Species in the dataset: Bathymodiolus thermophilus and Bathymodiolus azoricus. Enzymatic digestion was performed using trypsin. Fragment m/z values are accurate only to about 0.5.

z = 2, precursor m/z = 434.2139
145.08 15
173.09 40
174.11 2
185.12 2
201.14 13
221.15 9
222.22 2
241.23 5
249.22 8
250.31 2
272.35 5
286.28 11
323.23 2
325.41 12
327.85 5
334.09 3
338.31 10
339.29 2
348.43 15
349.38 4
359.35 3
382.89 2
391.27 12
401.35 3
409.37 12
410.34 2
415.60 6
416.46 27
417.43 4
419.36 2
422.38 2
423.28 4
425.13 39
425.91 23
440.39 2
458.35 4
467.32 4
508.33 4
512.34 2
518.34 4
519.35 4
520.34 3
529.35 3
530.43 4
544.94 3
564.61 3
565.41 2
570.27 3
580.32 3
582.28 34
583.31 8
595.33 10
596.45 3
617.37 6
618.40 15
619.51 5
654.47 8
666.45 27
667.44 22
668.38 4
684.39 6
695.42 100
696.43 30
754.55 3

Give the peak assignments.
145.08 a2, 173.09 b2, 286.28 b3, 338.31 y2, 348.43 y5++, 401.35 b4, 425.13 prec-H2O++, 467.32 y3, 512.34 b5-H2O, 530.43 b5, 582.28 y4, 583.31 y4 13C, 695.42 y5, 696.43 y5 13C

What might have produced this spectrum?
1) TALDEYR	90%